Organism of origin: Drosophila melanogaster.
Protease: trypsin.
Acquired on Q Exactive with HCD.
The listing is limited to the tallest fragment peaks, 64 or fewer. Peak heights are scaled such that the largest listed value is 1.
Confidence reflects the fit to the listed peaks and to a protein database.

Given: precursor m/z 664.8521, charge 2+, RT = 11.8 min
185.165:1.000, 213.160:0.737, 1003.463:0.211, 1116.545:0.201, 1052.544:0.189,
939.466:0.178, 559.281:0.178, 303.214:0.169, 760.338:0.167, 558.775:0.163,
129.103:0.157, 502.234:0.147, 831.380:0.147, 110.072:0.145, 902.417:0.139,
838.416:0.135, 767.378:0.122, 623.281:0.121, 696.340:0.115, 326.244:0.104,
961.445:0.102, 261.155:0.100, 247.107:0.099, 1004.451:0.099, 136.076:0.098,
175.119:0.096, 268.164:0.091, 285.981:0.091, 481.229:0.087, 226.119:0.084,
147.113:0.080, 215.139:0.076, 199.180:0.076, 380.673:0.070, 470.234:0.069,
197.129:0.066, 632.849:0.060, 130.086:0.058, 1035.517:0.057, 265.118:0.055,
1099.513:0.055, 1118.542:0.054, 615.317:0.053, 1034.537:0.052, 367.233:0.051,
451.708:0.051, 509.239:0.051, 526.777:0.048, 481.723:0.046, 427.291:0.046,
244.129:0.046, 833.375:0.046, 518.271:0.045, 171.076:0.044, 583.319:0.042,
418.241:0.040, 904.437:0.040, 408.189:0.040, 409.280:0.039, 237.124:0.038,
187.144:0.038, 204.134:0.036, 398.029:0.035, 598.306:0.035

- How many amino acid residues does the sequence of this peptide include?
  Its length is 12 residues.

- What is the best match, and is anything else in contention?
  VILTAAHNTM(+15.99)NK
Estimated confidence: confident
Other possibilities: -

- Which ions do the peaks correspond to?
  imm H at 110.07 | y1-H2O at 129.10 | y1-NH3 at 130.09 | y1 at 147.11 | a2 at 185.17 | int LT-CO at 187.14 | int LT-H2O at 197.13 | b2 at 213.16 | int LT at 215.14 | y2-NH3 at 244.13 | y2 at 261.16 | b3 at 326.24 | y6++ at 380.67 | y3 at 408.19 | b4-H2O at 409.28 | b4 at 427.29 | y8++ at 451.71 | y9-CH4SO++ at 470.23 | y9++ at 502.23 | y4 at 509.24 | y10-CH4SO++ at 526.78 | y10++ at 558.78 | y5-CH4SO at 559.28 | y11-CH4SO++ at 583.32 | y11++ at 615.32 | y5 at 623.28 | prec-CH4SO++ at 632.85 | y6-CH4SO at 696.34 | y6 at 760.34 | y7-CH4SO at 767.38 | y7 at 831.38 | y8-CH4SO at 838.42 | y8 at 902.42 | y9-CH4SO at 939.47 | y9 at 1003.46 | y10-CH4SO at 1052.54 | y10-NH3 at 1099.51 | y10 at 1116.55

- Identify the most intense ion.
  m/z 185.165 is assigned as a2, that is, the first 2 residues (VI), charge 1+, minus CO.

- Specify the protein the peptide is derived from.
  LP21446p (Dmel\CG18563, Q9VJD6), residues 168 to 179.

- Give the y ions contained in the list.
  y1, y2, y3, y4, y5, y6, y7, y8, y9, y10 and y11.